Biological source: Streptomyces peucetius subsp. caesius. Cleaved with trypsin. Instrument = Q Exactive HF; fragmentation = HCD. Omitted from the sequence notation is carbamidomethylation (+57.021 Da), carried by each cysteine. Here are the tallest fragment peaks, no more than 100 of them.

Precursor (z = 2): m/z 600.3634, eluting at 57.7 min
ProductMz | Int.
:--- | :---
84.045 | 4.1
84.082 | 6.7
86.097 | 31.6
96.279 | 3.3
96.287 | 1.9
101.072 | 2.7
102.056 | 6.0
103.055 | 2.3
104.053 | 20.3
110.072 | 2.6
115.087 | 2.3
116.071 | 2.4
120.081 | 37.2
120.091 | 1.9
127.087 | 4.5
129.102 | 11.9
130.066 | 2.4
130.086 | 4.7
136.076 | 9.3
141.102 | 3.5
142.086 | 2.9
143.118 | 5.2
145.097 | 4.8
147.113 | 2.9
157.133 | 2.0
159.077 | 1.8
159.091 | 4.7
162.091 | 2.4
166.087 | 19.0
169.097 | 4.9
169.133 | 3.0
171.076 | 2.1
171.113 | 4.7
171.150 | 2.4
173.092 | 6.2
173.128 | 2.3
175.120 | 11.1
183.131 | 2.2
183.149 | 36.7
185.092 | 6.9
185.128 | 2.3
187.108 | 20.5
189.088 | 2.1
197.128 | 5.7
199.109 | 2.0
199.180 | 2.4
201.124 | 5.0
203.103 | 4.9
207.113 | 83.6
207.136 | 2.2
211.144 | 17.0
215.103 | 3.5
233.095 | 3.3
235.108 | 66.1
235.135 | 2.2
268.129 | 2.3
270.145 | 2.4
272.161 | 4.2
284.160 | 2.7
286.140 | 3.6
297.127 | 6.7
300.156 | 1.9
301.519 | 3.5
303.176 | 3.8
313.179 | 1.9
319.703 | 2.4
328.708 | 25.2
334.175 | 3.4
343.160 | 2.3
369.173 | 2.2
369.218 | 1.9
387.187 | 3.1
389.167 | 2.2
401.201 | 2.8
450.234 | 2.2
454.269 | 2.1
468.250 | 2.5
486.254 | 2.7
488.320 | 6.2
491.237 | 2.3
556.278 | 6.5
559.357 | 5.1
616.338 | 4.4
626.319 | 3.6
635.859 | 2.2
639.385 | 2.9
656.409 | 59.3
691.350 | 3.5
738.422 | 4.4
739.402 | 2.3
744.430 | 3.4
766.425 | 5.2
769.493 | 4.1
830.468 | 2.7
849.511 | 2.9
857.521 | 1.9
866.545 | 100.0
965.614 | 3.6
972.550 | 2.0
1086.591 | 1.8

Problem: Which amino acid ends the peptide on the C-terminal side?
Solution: Residue: arginine (R).

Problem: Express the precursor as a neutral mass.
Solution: The neutral mass is 1198.712 Da, from (m/z − 1.00728) × 2.

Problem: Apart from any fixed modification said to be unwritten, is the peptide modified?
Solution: Negative.

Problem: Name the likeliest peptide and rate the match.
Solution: SFVPLPATVLR
Match probability: 99%
Also possible: none

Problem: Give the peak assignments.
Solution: y1 +R at 175.120; y4 +TVL at 488.320; y5 +A at 559.357; y6 +P at 656.409; y6++ at 328.708; y7 +L at 769.493; y8 +P at 866.545; y9 +V at 965.614; b2 +SF at 235.108; b3 +V at 334.175; y6-NH3 at 639.385; y6-H2O++ at 319.703; a2 at 207.113; internal PA-CO at 141.102; internal AT-CO at 145.097; internal PA at 169.097; internal VP-CO at 169.133; internal AT at 173.092; internal TV-CO at 173.128; internal PL-CO at 183.149; internal VP at 197.128; internal TV at 201.124; internal PL at 211.144; internal PAT at 270.145; internal ATV at 272.161; immonium L/I at 86.097; immonium F at 120.081

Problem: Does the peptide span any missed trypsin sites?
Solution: No site was missed.

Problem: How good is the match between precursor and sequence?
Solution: The expected m/z is 600.3610, making the error +4.0 ppm.

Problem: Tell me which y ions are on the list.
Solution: y1, y4, y5, y6, y7, y8 and y9.

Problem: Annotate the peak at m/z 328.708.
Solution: The ion at m/z 328.708 is y6++, corresponding to the last 6 residues (PATVLR), charge 2+.